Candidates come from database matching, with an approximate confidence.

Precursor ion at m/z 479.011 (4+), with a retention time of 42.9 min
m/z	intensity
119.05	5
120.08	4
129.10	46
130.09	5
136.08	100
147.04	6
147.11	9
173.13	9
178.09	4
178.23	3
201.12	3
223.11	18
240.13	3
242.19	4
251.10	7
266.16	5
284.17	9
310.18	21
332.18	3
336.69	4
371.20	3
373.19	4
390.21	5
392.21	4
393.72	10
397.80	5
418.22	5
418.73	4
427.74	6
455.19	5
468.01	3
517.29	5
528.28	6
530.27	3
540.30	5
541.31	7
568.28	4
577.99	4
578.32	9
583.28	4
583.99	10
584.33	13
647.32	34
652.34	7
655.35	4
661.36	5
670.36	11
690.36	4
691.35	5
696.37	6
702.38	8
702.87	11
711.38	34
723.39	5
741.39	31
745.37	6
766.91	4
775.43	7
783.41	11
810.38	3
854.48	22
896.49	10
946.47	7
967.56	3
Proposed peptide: YSLKPNDQILAEEKHK
Estimated probability: 0.99
PTMs: none
Monoisotopic mass: 1912.0054 Da
Intensity explained: 63%
Bonds covered: 11 of 15
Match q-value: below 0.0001
Observed mass: 1912.015 Da
Fragment ions: y1-H2O at 129.10, y1-NH3 at 130.09, immonium Y at 136.08, y1 at 147.11, SL-CO internal at 173.13, SL internal at 201.12, a2 at 223.11, LK internal at 242.19, b2 at 251.10, y2-H2O at 266.16, y2 at 284.17, y6(2+) at 371.20, y7(2+) at 427.74, PNDQ internal at 455.19, y13(3+) at 517.29, y4 at 541.31, PNDQI internal at 568.28, y15(3+) at 583.99, y5 at 670.36, y12-H2O(2+) at 702.38, y12-NH3(2+) at 702.87, y12(2+) at 711.38, y6-H2O at 723.39, y6 at 741.39, y13-NH3(2+) at 766.91, y13(2+) at 775.43, y7 at 854.48, b8 at 946.47, y8 at 967.56

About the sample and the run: The sample was digested using trypsin. Acquired on Orbitrap Fusion Lumos with HCD.